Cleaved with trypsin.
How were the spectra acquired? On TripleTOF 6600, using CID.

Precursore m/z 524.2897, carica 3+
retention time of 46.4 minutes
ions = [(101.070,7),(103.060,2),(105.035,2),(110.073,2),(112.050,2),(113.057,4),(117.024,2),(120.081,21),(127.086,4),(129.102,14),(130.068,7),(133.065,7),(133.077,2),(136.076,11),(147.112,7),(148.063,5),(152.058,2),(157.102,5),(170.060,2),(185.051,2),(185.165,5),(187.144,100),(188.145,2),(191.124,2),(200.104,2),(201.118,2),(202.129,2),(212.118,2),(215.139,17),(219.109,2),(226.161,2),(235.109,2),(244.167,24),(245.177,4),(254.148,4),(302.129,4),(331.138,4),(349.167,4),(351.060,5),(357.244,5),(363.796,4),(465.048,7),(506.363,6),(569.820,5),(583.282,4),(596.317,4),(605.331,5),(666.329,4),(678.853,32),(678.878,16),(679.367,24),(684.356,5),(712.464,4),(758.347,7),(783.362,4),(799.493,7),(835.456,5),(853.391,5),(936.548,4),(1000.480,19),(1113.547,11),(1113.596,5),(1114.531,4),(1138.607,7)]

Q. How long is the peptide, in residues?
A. Length: 14 residues.

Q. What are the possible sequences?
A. TLFASDHSLLELPK [near certain]

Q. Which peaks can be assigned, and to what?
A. [(187.144, "a2"), (678.853, "y12(2+)"), (244.167, "y2"), (120.081, "imm F"), (215.139, "b2"), (129.102, "y1-H2O"), (147.112, "y1"), (799.493, "y7"), (1138.607, "y10"), (357.244, "y3"), (605.331, "y11(2+)"), (596.317, "y11-H2O(2+)"), (712.464, "y6"), (936.548, "y8"), (110.073, "imm H"), (188.145, "a2 M+1")]

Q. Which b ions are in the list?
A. b2.

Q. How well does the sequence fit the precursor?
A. The error is +4.5 ppm relative to the theoretical m/z of 524.2874.